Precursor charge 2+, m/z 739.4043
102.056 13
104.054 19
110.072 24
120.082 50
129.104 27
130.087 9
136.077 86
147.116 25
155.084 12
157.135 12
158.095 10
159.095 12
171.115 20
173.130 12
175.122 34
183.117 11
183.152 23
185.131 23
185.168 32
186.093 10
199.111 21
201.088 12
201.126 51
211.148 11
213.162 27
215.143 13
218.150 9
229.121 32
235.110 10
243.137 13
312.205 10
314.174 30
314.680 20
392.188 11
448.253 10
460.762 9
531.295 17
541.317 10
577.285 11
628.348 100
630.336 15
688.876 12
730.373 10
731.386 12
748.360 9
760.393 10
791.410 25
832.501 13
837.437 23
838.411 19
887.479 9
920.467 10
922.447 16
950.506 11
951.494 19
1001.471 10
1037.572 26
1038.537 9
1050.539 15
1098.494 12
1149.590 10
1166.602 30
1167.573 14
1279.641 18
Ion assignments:
y1 +K	147.116
y5	577.285
y7 +FI	837.437
y8 +L	950.506
y9 +S	1037.572
y10 +E	1166.602
y12^2+ +PI	688.876
b2 +TP	199.111
y1-H2O	129.104
y1-NH3	130.087
y10-NH3	1149.590
a2	171.115
E immonium	102.056
F immonium	120.082
Top candidate: TPIESLFIEATEK, probability 0.99
Mods: none | Theoretical neutral mass: 1476.7712 Da | Precursor error: +15.5 ppm | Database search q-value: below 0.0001

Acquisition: Organism: Homo sapiens. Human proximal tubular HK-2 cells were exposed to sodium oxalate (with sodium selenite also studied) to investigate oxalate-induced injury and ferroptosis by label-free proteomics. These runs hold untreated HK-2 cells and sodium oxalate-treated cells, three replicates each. Protease used: trypsin. Acquisition: HCD on Q Exactive.